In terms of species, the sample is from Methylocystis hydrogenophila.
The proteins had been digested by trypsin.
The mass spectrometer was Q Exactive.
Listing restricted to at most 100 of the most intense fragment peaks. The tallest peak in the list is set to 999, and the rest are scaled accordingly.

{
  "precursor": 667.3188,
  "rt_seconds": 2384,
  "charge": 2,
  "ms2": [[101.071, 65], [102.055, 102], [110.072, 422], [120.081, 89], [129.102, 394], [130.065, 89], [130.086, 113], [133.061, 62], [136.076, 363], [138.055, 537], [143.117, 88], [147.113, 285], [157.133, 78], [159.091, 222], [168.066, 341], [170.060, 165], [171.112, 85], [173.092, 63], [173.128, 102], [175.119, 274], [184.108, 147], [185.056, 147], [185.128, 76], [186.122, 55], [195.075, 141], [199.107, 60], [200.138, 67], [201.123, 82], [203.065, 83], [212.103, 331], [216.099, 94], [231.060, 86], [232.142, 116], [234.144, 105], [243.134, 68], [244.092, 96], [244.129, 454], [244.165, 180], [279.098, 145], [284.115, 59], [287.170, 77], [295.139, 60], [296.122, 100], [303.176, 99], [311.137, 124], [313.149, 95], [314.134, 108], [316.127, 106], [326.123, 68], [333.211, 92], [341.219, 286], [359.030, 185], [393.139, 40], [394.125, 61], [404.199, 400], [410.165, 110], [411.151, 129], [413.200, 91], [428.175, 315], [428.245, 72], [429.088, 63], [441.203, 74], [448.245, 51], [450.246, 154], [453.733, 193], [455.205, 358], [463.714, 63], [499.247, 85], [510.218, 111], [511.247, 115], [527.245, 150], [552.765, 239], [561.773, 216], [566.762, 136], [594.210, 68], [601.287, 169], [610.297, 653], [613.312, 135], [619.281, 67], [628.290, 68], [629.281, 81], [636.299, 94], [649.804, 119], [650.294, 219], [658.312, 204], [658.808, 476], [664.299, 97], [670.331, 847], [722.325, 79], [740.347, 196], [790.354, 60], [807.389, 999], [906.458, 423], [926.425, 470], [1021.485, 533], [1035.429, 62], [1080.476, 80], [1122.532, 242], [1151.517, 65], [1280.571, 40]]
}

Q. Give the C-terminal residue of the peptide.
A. That is arginine (R).

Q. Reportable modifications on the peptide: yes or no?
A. Negative.

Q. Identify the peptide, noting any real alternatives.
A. NPTDVHGYFAGR - firm

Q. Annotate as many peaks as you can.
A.
y_7 807.389
y_6 670.331
y_11++ 610.297
y_9 1021.485
p-NH3++ 658.808
y_8 906.458
H immonium 110.072
y_7++ 404.199
Y immonium 136.076
b_2 212.103
b_4 428.175
y_1 175.119
y_10 1122.532
y_10-H2O++ 552.765
y_10++ 561.773
p-H2O++ 658.312
y_8++ 453.733
y_11-H2O++ 601.287
y_4 450.246
b_5 527.245
a_2 184.108
b_2-NH3 195.075
y_5 613.312
b_4-NH3 411.151
int(YF) 311.137
y_2 232.142
y_9++ 511.247
b_5-NH3 510.218
b_4-H2O 410.165
int(PTD) 314.134
b_3-NH3 296.122
y_3 303.176
b_6 664.299
b_3 313.149
int(PTDV) 413.200
F immonium 120.081
int(PT-CO) 171.112
b_3-H2O 295.139
int(PT) 199.107

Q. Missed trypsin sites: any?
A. No, none.